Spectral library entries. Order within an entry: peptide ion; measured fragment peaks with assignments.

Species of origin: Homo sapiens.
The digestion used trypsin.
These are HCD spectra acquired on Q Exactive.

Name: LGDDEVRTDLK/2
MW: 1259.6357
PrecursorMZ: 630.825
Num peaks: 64
129.102 34 y1-H2O
130.086 20 y1-NH3
143.118 5 a2
147.113 49 y1
157.134 34
166.086 20
171.113 11 b2
185.129 54
230.084 7
239.176 6
242.186 8 y2-H2O
246.181 6
247.111 14
249.091 4
260.197 84 y2
284.197 22
286.140 5 b3
333.214 7
337.187 4
388.190 4
401.166 6 b4
407.227 6
431.233 7
448.746 4
457.751 4
480.745 24
488.259 10 y8(2+)
489.750 12
498.281 5
501.233 5 b9(2+)
501.303 43
507.286 8
514.270 3
530.280 20
539.283 9
545.773 7 y9(2+)
574.283 20 y10(2+)
590.340 3
601.294 4
602.351 23
621.820 8 precursor-H2O(2+)
713.384 7
716.321 7
730.410 19
731.446 7 y6
785.378 4 b7
813.444 8
831.350 5
831.457 65
860.483 7 y7
888.372 11
914.494 23
960.482 4
975.507 6 y8
978.493 40
983.443 4 b9-H2O
1001.453 100 b9
1013.562 10
1077.562 14
1090.538 11 y9
1114.538 14 b10
1129.554 3 y10-H2O
1132.551 4
1147.559 24 y10
Confidence in the match: high, 99%

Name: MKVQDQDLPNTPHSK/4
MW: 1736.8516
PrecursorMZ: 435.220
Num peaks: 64
120.081 19
129.103 100 y1-H2O
130.061 15
130.087 17 y1-NH3
136.076 35
147.113 27 y1
157.134 11
175.119 31
183.149 7
185.129 8
185.165 18
187.144 10
195.041 23
197.129 13
201.124 33
212.103 29
215.139 7
228.134 8
234.145 14 y2
235.119 24
237.079 17
238.080 20
244.093 10
260.143 11 b2
272.172 7
290.145 11
313.151 12 PNT internal
315.701 9
354.192 11
359.120 7 DQD internal
371.204 15 y3
373.185 8
381.699 32 y7-H2O(2+)
382.189 20 y7-NH3(2+)
390.704 77 y7(2+)
401.577 10
412.717 80
416.299 8
433.241 8
450.246 9 y4-H2O
454.232 8 QDLP internal
468.257 44 y4
508.588 9
531.326 8
553.338 7
559.282 10
560.800 9
569.306 14 y5
580.311 8
596.319 7
600.311 10
602.297 9 b5
616.798 34
630.394 18
665.338 7 y6-H2O
666.324 10 y6-NH3
680.847 14
683.348 28 y6
697.316 8
707.376 10
714.341 16
762.385 10 y7-H2O
780.402 34 y7
845.383 23 b7
Confidence in the match: high, 99%